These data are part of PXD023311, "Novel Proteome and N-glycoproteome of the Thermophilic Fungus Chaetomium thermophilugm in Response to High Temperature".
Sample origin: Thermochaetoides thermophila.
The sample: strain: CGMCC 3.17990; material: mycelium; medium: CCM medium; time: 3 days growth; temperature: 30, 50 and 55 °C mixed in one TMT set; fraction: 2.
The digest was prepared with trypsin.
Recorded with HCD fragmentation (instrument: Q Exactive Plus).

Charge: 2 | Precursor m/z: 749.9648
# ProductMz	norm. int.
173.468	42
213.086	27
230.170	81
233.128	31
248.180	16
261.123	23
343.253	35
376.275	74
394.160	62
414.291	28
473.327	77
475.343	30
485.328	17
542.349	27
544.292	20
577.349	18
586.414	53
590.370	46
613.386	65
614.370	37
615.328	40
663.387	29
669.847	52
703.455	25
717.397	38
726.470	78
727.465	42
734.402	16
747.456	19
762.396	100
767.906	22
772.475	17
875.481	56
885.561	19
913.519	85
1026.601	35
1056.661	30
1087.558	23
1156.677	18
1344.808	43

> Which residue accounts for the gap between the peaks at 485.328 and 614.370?
The observed gap, 129.042, agrees with the residue mass of glutamate (E), 129.043.

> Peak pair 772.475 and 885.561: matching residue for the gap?
A residue mass of 113.084, that of leucine or isoleucine (L/I), matches the observed gap of 113.086.

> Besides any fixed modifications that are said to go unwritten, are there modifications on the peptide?
Yes. Present: a TMT 6/10/11-plex tag on the N-terminus and a TMT 6/10/11-plex tag on K10.

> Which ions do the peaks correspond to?
- 376.28: y1
- 473.33: y2
- 586.41: y3
- 772.48: y5
- 885.56: y6
- 1156.68: y9
- 343.25: b1
- 414.29: b2
- 485.33: b3
- 614.37: b4
- 913.52: b7
- 1026.60: b8
- 230.17: cleaved tag

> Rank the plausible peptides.
1) [TMT6plex]-LAAELADLPK[TMT6plex]: 0.99

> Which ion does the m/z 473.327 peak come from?
m/z 473.327 is y2: the last 2 residues (PK), charge 1+.